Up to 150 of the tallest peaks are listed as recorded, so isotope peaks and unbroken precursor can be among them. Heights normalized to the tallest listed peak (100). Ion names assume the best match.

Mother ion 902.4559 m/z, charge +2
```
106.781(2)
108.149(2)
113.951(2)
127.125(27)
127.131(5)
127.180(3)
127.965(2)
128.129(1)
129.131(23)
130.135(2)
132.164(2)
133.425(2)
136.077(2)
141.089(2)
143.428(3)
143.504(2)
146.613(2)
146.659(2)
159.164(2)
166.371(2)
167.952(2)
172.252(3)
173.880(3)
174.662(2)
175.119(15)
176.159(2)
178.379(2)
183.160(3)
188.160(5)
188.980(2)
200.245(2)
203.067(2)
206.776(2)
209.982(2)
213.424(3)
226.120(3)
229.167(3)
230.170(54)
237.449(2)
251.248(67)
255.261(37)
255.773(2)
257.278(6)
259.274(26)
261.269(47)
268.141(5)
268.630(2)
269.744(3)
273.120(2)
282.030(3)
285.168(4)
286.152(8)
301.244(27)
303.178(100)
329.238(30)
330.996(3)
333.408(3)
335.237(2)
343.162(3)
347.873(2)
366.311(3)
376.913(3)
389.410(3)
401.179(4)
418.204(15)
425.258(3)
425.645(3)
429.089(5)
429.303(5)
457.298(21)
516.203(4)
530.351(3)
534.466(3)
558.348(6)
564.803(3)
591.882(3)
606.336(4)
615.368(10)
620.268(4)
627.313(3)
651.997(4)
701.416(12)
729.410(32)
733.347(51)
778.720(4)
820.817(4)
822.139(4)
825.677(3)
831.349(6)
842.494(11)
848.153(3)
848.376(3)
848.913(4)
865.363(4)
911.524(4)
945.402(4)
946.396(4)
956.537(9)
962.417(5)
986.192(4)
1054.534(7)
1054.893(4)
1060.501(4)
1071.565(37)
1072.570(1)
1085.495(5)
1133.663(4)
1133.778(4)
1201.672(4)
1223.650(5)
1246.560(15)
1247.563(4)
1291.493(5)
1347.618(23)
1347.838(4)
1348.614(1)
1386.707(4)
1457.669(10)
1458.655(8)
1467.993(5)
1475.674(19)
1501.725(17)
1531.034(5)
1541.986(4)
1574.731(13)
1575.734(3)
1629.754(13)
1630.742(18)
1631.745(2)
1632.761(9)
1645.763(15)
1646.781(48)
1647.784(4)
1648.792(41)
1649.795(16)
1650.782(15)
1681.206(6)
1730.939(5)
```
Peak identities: y2 303.178, cleaved tag 230.170, y6 733.347, b8 1071.565, b5 729.410, b1 329.238, a1 301.244, reporter ion 127.125, reporter ion 129.131, y12 1347.618, b2 457.298, y13 1475.674, b12 1501.725, y11 1246.560, y3 418.204, y1 175.119, a5 701.416, b6 842.494, b4 615.368, y13-H2O 1457.669, b7 956.537, y13-NH3 1458.655, y2-NH3 286.152, b8-NH3 1054.534, b3 558.348, y7-NH3 831.349, y8 962.417, reporter ion 127.131, a2 429.303, y2-H2O 285.168, y5 620.268, y3-NH3 401.179, b11 1386.707, y4-NH3 516.203, y11 isotope 1247.563, IND internal 343.162, y7 848.376, a3 530.351, SD internal 203.067, TGN internal 273.120, reporter ion 130.135, b8 isotope 1072.570, y12 isotope 1348.614, reporter ion 128.129
Call: (tmt)-VQTGNINDLSDDQR (prob. 0.99)
Molecular formula: C70[13C]4H123N22[15N]O29 | Error: +0.6 ppm | Intensity explained: 51% | Bonds covered: 12 of 13 | Source protein: phenylalanine--tRNA ligase (MGAL_10B027960, A0A8B6EBF2) | Location: 137-150 | Protein's organism: Mytilus galloprovincialis

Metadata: The biological source of the sample is Mytilus galloprovincialis. Experimental condition: run type: fraction series; material: gills; mixed conditions: control, solvent control (acetone) and TDCPP 10 µg/L at 7 and 28 days; extract: high pH reversed-phase peptide fraction; fraction: fraction 1. Protein digestion was performed with trypsin. Acquisition instrument: LTQ Orbitrap Elite.